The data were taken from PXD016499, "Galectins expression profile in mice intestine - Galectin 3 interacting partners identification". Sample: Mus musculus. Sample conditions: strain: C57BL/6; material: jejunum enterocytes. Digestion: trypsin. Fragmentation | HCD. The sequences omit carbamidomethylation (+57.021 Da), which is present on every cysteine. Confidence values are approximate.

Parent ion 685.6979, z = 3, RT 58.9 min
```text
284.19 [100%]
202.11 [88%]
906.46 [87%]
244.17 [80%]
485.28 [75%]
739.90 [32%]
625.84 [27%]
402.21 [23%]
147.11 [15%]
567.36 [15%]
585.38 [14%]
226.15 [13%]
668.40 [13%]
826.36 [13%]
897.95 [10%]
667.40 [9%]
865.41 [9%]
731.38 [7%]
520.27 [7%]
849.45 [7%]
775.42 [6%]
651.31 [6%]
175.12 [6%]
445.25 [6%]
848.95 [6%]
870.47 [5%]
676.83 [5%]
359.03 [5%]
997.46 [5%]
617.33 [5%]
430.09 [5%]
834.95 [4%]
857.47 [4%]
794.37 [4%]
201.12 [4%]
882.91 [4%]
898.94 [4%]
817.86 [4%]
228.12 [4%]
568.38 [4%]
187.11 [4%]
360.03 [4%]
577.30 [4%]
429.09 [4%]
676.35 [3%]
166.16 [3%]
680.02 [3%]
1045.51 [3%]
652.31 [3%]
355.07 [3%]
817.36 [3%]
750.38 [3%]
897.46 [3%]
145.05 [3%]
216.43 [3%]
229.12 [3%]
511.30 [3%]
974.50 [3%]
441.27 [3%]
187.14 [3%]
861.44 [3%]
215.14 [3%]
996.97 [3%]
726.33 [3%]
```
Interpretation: RQRPIHLSFDIDAFDPK
Probability: 0.90
PTMs: none
Calculated monoisotopic mass: 2054.0698 Da
Precursor error: +1.0 ppm
Cleavages seen: 7 of 16
Protein: Arginase-2, mitochondrial (Arg2, O08691)
Organism: Mus musculus
Observed mass: 2054.072 Da
Fragment matches:
| m/z | ion |
|---|---|
| 147.11 | y1 |
| 226.15 | y2-H2O |
| 244.17 | y2 |
| 441.27 | b3 |
| 577.30 | y5 |
| 617.33 | b10-NH3^2 |
| 625.84 | b10^2 |
| 680.02 | p-NH3^3 |
| 731.38 | b12-NH3^2 |
| 739.90 | b12^2 |
| 750.38 | y13-H2O^2 |
| 775.42 | b13^2 |
| 848.95 | b14^2 |
| 849.45 | b14^2+i |
| 897.46 | b15-H2O^2 |
| 897.95 | b15-NH3^2 |
| 906.46 | b15^2 |